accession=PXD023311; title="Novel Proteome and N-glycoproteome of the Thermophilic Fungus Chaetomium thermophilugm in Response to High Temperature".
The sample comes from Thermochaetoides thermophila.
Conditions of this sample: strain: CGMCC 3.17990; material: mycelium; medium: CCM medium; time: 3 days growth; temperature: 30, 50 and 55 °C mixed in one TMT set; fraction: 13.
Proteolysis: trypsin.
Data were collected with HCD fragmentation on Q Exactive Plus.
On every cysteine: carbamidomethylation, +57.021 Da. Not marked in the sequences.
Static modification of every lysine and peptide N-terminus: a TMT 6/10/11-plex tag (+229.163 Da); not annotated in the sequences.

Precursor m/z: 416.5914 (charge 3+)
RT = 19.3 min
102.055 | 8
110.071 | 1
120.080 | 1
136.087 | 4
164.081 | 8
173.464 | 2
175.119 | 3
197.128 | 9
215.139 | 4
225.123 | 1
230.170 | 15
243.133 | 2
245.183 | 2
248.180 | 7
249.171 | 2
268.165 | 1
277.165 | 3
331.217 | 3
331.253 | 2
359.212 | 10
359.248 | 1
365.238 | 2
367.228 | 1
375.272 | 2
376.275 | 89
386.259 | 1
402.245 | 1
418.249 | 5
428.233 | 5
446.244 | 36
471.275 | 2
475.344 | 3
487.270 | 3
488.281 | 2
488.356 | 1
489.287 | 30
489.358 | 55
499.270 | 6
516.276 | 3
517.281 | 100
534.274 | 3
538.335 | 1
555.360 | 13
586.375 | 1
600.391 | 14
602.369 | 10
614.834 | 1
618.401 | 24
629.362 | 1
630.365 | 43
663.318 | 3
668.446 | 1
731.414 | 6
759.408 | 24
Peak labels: 102.055 (Imm-E); 215.139 (int LE-CO); 225.123 (int LE-H2O); 230.170 (cleaved tag); 243.133 (int LE); 245.183 (y2 2+); 331.217 (a1); 359.212 (b1); 359.248 (y1-NH3); 376.275 (y1); 418.249 (a2); 428.233 (b2-H2O); 446.244 (b2); 489.287 (a3); 489.358 (y2); 499.270 (b3-H2O); 517.281 (b3); 600.391 (y3-H2O); 602.369 (a4); 618.401 (y3); 630.365 (b4); 731.414 (a5); 759.408 (b5)
Likeliest peptide: ESALELK
Posterior probability: 99%
Modifications: only the fixed ones
Explained intensity: 84%
Stretches of unproven order: none